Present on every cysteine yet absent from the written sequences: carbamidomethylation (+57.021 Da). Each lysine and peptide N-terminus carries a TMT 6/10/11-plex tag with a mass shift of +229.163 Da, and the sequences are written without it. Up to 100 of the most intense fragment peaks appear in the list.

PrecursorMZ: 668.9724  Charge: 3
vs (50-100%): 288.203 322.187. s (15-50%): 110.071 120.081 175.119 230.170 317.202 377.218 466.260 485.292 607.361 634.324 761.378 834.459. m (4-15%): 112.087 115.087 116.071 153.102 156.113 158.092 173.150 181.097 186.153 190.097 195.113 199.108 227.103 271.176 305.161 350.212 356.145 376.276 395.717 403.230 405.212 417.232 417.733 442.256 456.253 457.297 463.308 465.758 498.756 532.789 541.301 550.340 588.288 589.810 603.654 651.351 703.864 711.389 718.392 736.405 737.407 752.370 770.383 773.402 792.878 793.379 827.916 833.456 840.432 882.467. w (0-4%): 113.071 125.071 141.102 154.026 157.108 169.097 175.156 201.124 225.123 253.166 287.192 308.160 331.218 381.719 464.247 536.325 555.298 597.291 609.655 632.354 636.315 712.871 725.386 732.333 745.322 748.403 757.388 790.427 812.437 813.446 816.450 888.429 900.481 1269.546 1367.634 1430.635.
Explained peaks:
y_2 288.20
y_1 175.12
cleaved tag 230.17
imm H 110.07
b_4 634.32
y_1-NH3 158.09
imm R-NH3 112.09
y_2-NH3 271.18
y_3 403.23
b_5++ 395.72
b_7-H3PO4++ 498.76
b_5-NH3 773.40
y_7-H3PO4 813.45
b_1 331.22
p-H3PO4+++ 636.32
y_1-H2O 157.11
b_8-H3PO4++ 555.30
b_6++ 464.25
b_5 790.43
Leading candidate: TSTDRHS(ph)LS(ph)LDDIR
Certainty: 99%
Modifications: phosphorylation on S7 and phosphorylation on S9
Formula: C73[13C]4H132N23[15N]O34P2
Calculated mass: 2003.8918 Da
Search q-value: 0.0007
Protein: FERM domain-containing protein 6 (FRMD6, Q96NE9)
Location: 536-549
Species: Homo sapiens
Precursor neutral mass: 2003.895 Da
Order not fixed by the main ion series: S2-D4, S7-D11

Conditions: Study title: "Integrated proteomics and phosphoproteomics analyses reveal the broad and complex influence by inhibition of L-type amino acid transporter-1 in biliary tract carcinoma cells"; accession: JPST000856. Biological source: Homo sapiens. Recorded for this sample: strain: HuCCT1; material: biliary tract cancer cells; extract: IMAC phosphopeptide enrichment. Peptides were produced with trypsin as the protease. The peptides were measured on Q Exactive.